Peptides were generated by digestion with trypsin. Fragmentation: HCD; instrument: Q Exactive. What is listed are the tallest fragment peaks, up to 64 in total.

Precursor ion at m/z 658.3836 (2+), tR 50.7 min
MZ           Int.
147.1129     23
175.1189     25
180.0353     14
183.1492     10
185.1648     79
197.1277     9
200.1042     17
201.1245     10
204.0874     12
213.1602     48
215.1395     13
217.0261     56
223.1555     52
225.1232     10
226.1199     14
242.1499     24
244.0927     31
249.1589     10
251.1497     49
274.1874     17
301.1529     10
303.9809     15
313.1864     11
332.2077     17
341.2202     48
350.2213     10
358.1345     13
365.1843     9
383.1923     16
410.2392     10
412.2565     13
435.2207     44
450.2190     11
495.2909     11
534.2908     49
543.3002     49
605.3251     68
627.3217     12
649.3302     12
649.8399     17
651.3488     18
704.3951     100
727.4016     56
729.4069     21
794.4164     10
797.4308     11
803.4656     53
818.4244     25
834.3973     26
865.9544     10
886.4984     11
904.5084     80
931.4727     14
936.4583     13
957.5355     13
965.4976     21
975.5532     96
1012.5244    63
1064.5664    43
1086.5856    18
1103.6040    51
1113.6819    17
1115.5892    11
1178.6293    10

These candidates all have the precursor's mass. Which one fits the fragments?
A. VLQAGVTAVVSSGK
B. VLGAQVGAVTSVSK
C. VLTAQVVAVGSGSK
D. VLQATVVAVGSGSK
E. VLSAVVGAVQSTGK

(D)
The counts of b and y ions that match are 7 for A, 5 for B, 8 for C, 12 for D and 3 for E.

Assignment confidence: secure, 99%
Fragment assignments:
y1: 147.1129
a2: 185.1648
internal QA: 200.1042
internal TV: 201.1245
b2: 213.1602
internal LQ: 242.1499
internal QAT: 301.1529
internal LQA: 313.1864
b3: 341.2202
b4: 412.2565
y5: 435.2207
b5-H2O: 495.2909
y6: 534.2908
y12-H2O²⁺: 543.3002
y7: 605.3251
y8: 704.3951
y9: 803.4656
y10-H2O: 886.4984
y10: 904.5084
y11-H2O: 957.5355
y11: 975.5532
y12-NH3: 1086.5856
y12: 1103.6040